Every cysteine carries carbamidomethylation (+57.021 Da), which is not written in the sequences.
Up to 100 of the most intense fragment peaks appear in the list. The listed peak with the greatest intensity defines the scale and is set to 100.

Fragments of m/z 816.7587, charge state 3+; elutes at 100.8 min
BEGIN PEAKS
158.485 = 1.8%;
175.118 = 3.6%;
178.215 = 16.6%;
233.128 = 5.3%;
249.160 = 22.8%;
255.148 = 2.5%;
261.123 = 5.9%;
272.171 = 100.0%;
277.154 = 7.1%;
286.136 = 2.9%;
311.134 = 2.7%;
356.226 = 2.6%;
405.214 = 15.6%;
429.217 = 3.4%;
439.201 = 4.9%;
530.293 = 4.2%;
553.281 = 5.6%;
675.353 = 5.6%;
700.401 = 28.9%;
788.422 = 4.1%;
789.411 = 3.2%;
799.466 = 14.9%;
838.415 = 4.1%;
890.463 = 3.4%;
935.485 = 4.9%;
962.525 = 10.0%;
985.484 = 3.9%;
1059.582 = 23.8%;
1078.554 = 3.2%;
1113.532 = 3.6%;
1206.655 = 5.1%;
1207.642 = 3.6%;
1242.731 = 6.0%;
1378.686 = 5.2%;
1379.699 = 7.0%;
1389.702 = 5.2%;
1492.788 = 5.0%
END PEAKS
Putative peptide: YIQFYK[+114.0429]LGDFPYVSILDPR (0.99)
Calculated mass: 2447.2525 Da | Precursor error: +0.7 ppm | Protein: UBX domain-containing protein 7 (UBXN7, O94888) | Organism: Homo sapiens
Peak assignments:
175.118: y1
233.128: internal PY-CO
249.160: a2
255.148: y2-NH3
261.123: internal PY
272.171: y2
277.154: b2
356.226: internal K[+114.0429]L
405.214: b3
530.293: y9++
700.401: y6
799.466: y7
962.525: y8
1059.582: y9
1206.655: y10
1378.686: y12
1379.699: y12 isotope
1389.702: b10

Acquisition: Taxonomy: Homo sapiens. Protease used: trypsin. Tandem mass spectra were obtained on Orbitrap Fusion Lumos by means of HCD fragmentation.